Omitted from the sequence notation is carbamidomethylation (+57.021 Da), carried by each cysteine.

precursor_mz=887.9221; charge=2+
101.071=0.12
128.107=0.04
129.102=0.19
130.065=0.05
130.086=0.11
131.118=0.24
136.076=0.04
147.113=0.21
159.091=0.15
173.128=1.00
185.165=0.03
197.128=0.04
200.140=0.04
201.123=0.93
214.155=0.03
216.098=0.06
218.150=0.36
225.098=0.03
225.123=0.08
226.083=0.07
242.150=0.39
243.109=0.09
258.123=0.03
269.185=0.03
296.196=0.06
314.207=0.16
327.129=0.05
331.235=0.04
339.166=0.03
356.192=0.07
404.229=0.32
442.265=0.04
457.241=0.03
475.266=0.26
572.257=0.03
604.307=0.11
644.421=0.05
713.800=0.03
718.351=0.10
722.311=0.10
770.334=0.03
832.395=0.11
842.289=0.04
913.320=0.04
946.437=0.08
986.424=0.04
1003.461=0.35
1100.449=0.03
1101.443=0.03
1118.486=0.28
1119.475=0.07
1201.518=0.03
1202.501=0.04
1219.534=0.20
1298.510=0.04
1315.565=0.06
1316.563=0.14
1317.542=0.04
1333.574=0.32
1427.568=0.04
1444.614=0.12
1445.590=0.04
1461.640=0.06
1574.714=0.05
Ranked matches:
1. TVLQNTDGNNNEAWAK 0.70
2. TVIQNTDGNNNEAWAK 0.30
I/L variants: identical fragment masses.
Observed mass: 1773.830 Da
Assigned peaks for the leading candidate: {"a2": 173.128, "b2": 201.123, "LQ internal": 242.150, "y2": 218.150, "y9": 1003.461, "y12": 1333.574, "y3": 404.229, "y10": 1118.486, "y4": 475.266, "y1": 147.113, "y11": 1219.534, "y1-H2O": 129.102, "b3": 314.207, "imm. W": 159.091, "imm. Q": 101.071, "y13-NH3": 1444.614, "y1-NH3": 130.086, "y5": 604.307, "y7": 832.395, "y13-H2O++": 722.311, "y6": 718.351, "QN internal": 243.109, "y8": 946.437, "LQN internal": 356.192, "y12-H2O": 1315.565, "b3-H2O": 296.196, "NT internal": 216.098, "y13": 1461.640, "y14": 1574.714, "y9-NH3": 986.424, "b4": 442.265, "y11-NH3": 1202.501, "y2-H2O": 200.140, "y11-H2O": 1201.518, "LQ-CO internal": 214.155, "LQNT internal": 457.241, "AW internal": 258.123}

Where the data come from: The study covers Mycobacterium tuberculosis and Homo sapiens. Proteolytic enzyme: trypsin. MS/MS on Q Exactive, fragmentation by HCD.